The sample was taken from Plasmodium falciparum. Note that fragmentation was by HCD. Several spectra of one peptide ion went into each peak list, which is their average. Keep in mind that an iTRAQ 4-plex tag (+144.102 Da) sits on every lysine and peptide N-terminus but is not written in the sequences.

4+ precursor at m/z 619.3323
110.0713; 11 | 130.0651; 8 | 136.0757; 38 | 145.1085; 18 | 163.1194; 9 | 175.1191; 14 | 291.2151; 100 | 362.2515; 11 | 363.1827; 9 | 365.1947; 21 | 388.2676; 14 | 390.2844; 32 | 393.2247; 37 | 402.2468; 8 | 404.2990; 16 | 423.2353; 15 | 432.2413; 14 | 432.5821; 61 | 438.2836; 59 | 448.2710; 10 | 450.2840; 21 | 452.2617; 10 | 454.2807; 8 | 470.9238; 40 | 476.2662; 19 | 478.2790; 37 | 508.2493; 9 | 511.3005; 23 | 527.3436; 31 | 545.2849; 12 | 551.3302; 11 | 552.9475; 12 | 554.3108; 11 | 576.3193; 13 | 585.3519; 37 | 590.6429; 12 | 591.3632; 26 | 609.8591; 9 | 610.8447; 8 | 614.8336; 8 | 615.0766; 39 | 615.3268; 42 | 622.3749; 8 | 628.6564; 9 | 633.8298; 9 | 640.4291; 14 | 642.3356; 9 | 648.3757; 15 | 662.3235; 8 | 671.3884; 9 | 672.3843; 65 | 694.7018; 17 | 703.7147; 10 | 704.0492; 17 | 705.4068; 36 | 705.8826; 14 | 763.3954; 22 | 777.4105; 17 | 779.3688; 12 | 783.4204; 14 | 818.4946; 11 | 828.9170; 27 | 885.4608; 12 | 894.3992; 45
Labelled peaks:
ion	m/z
y1	175.12
y3	393.22
y4	508.25
y8(2+)	648.38
y8(3+)	432.58
y9(2+)	705.88
y9(3+)	470.92
y10(2+)	763.40
y11(2+)	828.92
y11(3+)	552.95
y12(2+)	885.46
y12(3+)	590.64
y13(3+)	628.66
y15(3+)	704.05
b2	365.19
b3	478.28
b4	591.36
b5	705.41
b6	818.49
b11(2+)	783.42
b14(3+)	694.70
a3	450.28
prec-H2O(4+)	614.83
prec-NH3(4+)	615.08
int(KE)	402.25
immonium Y	136.08
cleaved tag	145.11
prec-NH3(4+)+i	615.33
Leading candidate: GYLLNLMDDKNKEDAFR - 99%
Matched intensity: 47%
Backbone bonds with an ion: 12 of 16
Residues whose order the peaks leave open: G1-Y2, K10-N11, K12-E13, A15-F16